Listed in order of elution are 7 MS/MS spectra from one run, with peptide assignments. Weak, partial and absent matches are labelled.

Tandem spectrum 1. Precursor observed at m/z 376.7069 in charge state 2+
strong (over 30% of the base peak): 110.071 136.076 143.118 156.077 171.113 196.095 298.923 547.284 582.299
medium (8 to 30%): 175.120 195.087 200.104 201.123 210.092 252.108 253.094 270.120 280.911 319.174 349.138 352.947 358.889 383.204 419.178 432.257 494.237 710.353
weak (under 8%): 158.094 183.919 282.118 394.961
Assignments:
- imm H, 110.071
- a2, 143.118
- y1, 156.077
- b2, 171.113
- int. AQ, 200.104
- y2-H2O, 252.108
- y2-NH3, 253.094
- y2, 270.120
- y3, 383.204
- y4-NH3, 494.237
- y5, 582.299
Ranking: {"AVAQLNH": "98%"}
Mods: none
Specificity: one end was not made by the enzyme
Order taken from the database: A1-V2, A3-Q4

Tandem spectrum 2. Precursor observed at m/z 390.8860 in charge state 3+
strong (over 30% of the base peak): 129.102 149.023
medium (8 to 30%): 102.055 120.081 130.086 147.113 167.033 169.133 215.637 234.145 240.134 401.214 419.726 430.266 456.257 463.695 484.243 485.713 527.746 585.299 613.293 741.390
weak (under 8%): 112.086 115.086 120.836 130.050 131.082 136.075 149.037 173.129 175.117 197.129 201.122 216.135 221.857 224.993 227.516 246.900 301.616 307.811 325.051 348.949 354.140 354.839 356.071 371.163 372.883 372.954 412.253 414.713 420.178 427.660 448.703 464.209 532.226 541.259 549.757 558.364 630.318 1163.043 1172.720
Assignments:
- imm E, 102.055
- imm R-NH3, 112.086
- y1-H2O, 129.102
- y1-NH3, 130.086
- y1, 147.113
- y4^2+, 215.637
- y2-H2O, 216.135
- y2, 234.145
- b3-NH3, 354.140
- b3, 371.163
- y4-H2O, 412.253
- b7^2+, 419.726
- y4, 430.266
- a4, 456.257
- b4, 484.243
- y5, 558.364
- a5, 585.299
- b5, 613.293
- b6, 741.390
Ranking: {"(fo)-REGLEKPVSK": "85%"}
Mods: formylation on the N-terminus
Order taken from the database: R1-G3

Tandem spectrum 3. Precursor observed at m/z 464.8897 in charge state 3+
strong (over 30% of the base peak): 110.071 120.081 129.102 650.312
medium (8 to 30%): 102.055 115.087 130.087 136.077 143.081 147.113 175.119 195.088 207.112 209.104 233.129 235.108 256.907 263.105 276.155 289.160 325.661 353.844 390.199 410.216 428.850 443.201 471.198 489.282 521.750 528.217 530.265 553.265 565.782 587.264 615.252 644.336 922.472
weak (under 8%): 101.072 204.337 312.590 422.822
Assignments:
- imm E, 102.055
- imm H, 110.071
- imm F, 120.081
- y1-H2O, 129.102
- y1-NH3, 130.087
- imm Y, 136.077
- y1, 147.113
- int. HG, 195.088
- int. AH, 209.104
- a2, 235.108
- b2, 263.105
- y2, 276.155
- y5^2+, 325.661
- y9^3+, 353.844
- y3, 390.199
- int. HGSK, 410.216
- a4, 443.201
- b4, 471.198
- y9-NH3^2+, 521.750
- b5, 528.217
- y9^2+, 530.265
- y4, 553.265
- y10^2+, 565.782
- b6, 615.252
- y5, 650.312
- y8, 922.472
Ranking: {"(fo)-SFAHGSKPYNEK": "85%"}
Mods: formylation on the N-terminus
Order taken from the database: S1-F2

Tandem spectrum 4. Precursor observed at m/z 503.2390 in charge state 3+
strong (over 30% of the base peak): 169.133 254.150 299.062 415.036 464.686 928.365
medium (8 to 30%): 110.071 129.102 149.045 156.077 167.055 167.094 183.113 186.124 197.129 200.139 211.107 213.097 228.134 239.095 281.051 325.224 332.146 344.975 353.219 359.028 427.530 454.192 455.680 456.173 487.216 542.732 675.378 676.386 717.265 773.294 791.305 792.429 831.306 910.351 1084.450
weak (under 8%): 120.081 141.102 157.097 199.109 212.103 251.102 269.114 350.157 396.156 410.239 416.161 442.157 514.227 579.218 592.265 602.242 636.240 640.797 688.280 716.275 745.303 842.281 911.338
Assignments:
- imm H, 110.071
- y1, 156.077
- a2, 200.139
- b2-NH3, 211.107
- b2, 228.134
- int. PVG, 254.150
- y2-H2O, 332.146
- y2, 350.157
- int. PVGV, 353.219
- y6^2+, 416.161
- y11^3+, 427.530
- int. PNDD, 442.157
- y7-H2O^2+, 455.680
- y7-NH3^2+, 456.173
- y7^2+, 464.686
- y3, 487.216
- y8^2+, 514.227
- y9^2+, 542.732
- int. PNDDH, 579.218
- y10^2+, 592.265
- y4, 602.242
- y11^2+, 640.797
- y5, 717.265
- int. PNDDHH(cam), 773.294
- y6, 831.306
- y7-H2O, 910.351
- y7-NH3, 911.338
- y7, 928.365
- y9, 1084.450
Ranking: {"LNPVGVPNDDHH(cam)H": "50%", "LNPVGVPNDDHHH(cam)": "25%"}

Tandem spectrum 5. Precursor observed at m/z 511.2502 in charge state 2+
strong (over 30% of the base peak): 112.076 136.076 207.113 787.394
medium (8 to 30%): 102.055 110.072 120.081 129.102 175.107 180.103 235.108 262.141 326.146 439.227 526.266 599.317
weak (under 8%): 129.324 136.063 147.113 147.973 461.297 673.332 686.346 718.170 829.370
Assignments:
- imm H, 110.072
- y1-H2O, 129.102
- imm Y, 136.076
- y1, 147.113
- a2, 207.113
- b2, 235.108
- y2, 262.141
- int. TSH, 326.146
- y5, 599.317
- b6, 673.332
- y6, 686.346
- y7, 787.394
Ranking: {"AYTSHLSS(fo)K": "75%", "AYTSHLSSK(fo)": "10%"}

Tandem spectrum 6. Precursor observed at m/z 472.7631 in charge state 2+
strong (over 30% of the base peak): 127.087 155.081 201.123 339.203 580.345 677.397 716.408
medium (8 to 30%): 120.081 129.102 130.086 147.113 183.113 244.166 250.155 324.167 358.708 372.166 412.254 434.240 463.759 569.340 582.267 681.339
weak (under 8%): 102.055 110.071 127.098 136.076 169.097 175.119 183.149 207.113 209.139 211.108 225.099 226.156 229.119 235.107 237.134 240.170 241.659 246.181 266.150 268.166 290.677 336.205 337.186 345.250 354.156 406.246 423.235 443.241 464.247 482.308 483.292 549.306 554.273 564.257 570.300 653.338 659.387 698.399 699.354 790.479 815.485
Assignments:
- a1, 102.055
- imm H, 110.071
- imm F, 120.081
- y1-H2O, 129.102
- y1-NH3, 130.086
- y1, 147.113
- a2, 201.123
- b2-H2O, 211.108
- b2, 229.119
- y4^2+, 241.659
- y2, 246.181
- int. SHV, 324.167
- int. HVV, 336.205
- y3, 345.250
- int. FSH-H2O, 354.156
- y6^2+, 358.708
- int. FSH, 372.166
- int. SHVV, 423.235
- precursor-H2O^2+, 463.759
- precursor-NH3^2+, 464.247
- y4, 482.308
- y5, 569.340
- b5-H2O, 582.267
- b6-H2O, 681.339
- y6-H2O, 698.399
- b6, 699.354
- y6, 716.408
- y7, 815.485
Ranking: {"EVFSHVVK": "99%"}
Mods: none
Specificity: one end was not made by the enzyme
Order taken from the database: none

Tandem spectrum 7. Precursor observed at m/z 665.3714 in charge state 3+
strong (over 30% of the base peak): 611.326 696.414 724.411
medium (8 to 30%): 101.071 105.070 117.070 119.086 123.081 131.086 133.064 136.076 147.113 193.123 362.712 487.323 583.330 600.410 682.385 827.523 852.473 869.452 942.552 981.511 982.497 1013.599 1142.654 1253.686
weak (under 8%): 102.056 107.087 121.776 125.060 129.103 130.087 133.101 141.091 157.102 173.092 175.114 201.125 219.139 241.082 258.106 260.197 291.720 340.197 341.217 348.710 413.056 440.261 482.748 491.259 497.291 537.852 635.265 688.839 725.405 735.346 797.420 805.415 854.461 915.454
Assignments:
- imm Q, 101.071
- imm E, 102.056
- y1-H2O, 129.103
- y1-NH3, 130.087
- y1, 147.113
- int. QE, 258.106
- y2, 260.197
- int. NLL, 341.217
- b7^2+, 362.712
- b4, 440.261
- b9-NH3^2+, 482.748
- y4, 487.323
- b9^2+, 491.259
- a6, 583.330
- y5, 600.410
- b6, 611.326
- a7, 696.414
- b7, 724.411
- b8, 852.473
- y8, 942.552
- b9, 981.511
- y9, 1013.599
- y10, 1142.654
- y11-NH3, 1253.686
Ranking: {"RPSVGNIQEAN(deam)NLLNIIK": "80%", "RPSVGNIQEANN(deam)LLNIIK": "20%"}

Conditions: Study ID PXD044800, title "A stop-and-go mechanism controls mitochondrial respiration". The sample was sourced from Saccharomyces cerevisiae. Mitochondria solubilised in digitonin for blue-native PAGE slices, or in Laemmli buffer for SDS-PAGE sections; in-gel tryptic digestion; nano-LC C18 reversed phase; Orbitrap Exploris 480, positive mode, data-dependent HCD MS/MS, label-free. Experimental condition: material: mitochondria. Cleaved with trypsin. The instrument was Orbitrap Exploris 480.